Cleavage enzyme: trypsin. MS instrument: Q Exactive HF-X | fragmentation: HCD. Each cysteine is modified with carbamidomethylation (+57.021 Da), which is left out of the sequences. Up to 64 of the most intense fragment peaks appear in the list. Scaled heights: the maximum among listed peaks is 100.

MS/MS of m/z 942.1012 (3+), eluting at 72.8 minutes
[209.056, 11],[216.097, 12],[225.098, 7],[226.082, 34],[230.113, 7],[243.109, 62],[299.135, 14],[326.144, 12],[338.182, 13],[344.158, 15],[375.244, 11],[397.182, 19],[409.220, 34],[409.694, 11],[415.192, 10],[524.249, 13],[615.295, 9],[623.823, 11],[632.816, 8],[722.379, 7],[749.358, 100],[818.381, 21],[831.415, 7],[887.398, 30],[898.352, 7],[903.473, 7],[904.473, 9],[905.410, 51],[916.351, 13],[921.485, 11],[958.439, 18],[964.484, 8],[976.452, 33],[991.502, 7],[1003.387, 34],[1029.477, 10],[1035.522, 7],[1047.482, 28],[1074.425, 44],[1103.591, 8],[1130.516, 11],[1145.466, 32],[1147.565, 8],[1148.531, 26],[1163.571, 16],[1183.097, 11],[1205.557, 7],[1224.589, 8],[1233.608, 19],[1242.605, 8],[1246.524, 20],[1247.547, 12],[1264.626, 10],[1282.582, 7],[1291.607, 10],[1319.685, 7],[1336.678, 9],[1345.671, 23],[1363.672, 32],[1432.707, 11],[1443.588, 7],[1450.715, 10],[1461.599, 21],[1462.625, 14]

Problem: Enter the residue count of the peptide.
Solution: Residue count: 26.

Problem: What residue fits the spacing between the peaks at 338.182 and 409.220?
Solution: The match is alanine (A): gap 71.038, residue mass 71.037.

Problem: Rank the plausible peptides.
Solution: NQTALDALHAQTVSQTAASS(+79.97)PQDAYR
Match probability: 99%

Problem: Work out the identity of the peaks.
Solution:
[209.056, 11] ?,[216.097, 12] int SQ,[225.098, 7] b2-H2O,[226.082, 34] b2-NH3,[230.113, 7] int QT,[243.109, 62] b2,[299.135, 14] ?,[326.144, 12] b3-H2O,[338.182, 13] y2,[344.158, 15] b3,[375.244, 11] ?,[397.182, 19] b4-H2O,[409.220, 34] y3,[409.694, 11] y7-H3PO4++,[415.192, 10] b4,[524.249, 13] y4,[615.295, 9] ?,[623.823, 11] ?,[632.816, 8] b12++,[722.379, 7] ?,[749.358, 100] y6,[818.381, 21] y7-H3PO4,[831.415, 7] b16-H2O++,[887.398, 30] ?,[898.352, 7] y7-H2O,[903.473, 7] ?,[904.473, 9] ?,[905.410, 51] y8-H3PO4,[916.351, 13] y7,[921.485, 11] ?,[958.439, 18] ?,[964.484, 8] b9,[976.452, 33] y9-H3PO4,[991.502, 7] ?,[1003.387, 34] y8,[1029.477, 10] b20-H2O++,[1035.522, 7] b10,[1047.482, 28] y10-H3PO4,[1074.425, 44] y9,[1103.591, 8] ?,[1130.516, 11] ?,[1145.466, 32] y10,[1147.565, 8] ?,[1148.531, 26] y11-H3PO4,[1163.571, 16] b11,[1183.097, 11] ?,[1205.557, 7] y22++,[1224.589, 8] ?,[1233.608, 19] ?,[1242.605, 8] y24-H3PO4++,[1246.524, 20] y11,[1247.547, 12] ?,[1264.626, 10] b12,[1282.582, 7] y24-H2O++,[1291.607, 10] y24++,[1319.685, 7] ?,[1336.678, 9] ?,[1345.671, 23] b13-H2O,[1363.672, 32] ?,[1432.707, 11] b14-H2O,[1443.588, 7] y13-H2O,[1450.715, 10] b14,[1461.599, 21] y13,[1462.625, 14] ?

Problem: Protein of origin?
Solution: Histone-lysine N-methyltransferase, H3 lysine-79 specific (DOT1L, Q8TEK3), residues 429 to 454.

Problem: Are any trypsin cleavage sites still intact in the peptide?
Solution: Zero.

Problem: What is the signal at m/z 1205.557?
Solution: The signal at m/z 1205.557 is annotated y22++: the last 22 residues (LDALHAQTVSQTAASSPQDAYR), charge 2+.